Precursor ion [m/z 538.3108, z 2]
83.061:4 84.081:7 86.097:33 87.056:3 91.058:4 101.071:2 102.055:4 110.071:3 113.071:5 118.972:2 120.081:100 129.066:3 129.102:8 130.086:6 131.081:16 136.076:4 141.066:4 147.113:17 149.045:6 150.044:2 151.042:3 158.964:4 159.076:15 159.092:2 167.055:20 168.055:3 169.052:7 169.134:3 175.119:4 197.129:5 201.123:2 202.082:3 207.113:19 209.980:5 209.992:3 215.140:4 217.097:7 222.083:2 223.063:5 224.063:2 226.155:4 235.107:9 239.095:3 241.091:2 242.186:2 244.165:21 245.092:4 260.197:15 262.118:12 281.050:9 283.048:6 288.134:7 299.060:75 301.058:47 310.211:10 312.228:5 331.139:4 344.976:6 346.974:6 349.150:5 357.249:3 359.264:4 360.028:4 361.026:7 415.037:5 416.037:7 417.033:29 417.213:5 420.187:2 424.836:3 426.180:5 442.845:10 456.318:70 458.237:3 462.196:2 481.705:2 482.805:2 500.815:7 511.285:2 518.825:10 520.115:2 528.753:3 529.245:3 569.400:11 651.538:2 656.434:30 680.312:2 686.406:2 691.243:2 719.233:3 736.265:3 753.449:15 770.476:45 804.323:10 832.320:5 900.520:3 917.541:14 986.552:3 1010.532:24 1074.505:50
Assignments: y1 +K at 147.113, y2 +L at 260.197, y3 +V at 359.264, y4 +P at 456.318, y5 +L at 569.400, y6 +S at 656.434, y7 +N at 770.476, y8 +F at 917.541, b2 +AS at 159.076, b4 +FN at 420.187, y1-H2O at 129.102, y1-NH3 at 130.086, y2-H2O at 242.186, y7-NH3 at 753.449, y8-NH3 at 900.520, b2-H2O at 141.066, b3-H2O at 288.134, a2 at 131.081, PV-CO internal at 169.134, PV internal at 197.129, SL internal at 201.123, NS internal at 202.082, SF-CO internal at 207.113, SF-H2O internal at 217.097, SF internal at 235.107, FN internal at 262.118, LPV internal at 310.211, SFN-H2O internal at 331.139, SFN internal at 349.150, immonium K-NH3 at 84.081, immonium L/I at 86.097, immonium N at 87.056, immonium F at 120.081
Possible peptides:
- ASFNSLPVLK, confident
Modifications: none; Elemental formula: C50H82N12O14; Theoretical neutral mass: 1074.6073 Da; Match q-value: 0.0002; Protein match: Putative 3-octaprenyl-4-hydroxybenzoate carboxy-lyase (ubiD, A0A060HGZ2); Protein's organism: Nitrososphaera viennensis

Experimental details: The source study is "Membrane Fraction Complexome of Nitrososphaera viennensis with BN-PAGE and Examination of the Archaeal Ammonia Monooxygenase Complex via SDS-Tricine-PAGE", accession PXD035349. The biological source of the sample is Nitrososphaera viennensis EN76. Experimental condition: strain: EN76; material: membrane fraction; medium: freshwater medium with ammonium chloride and pyruvate; setting: continuous bioreactor culture; extract: n-dodecyl-beta-D-maltoside solubilised membrane proteins, gel bands. The protease here was trypsin. The spectra were recorded on Q Exactive HF. These are deconvoluted peaks, so an ion of higher charge, the precursor included, can appear at its 1+ m/z.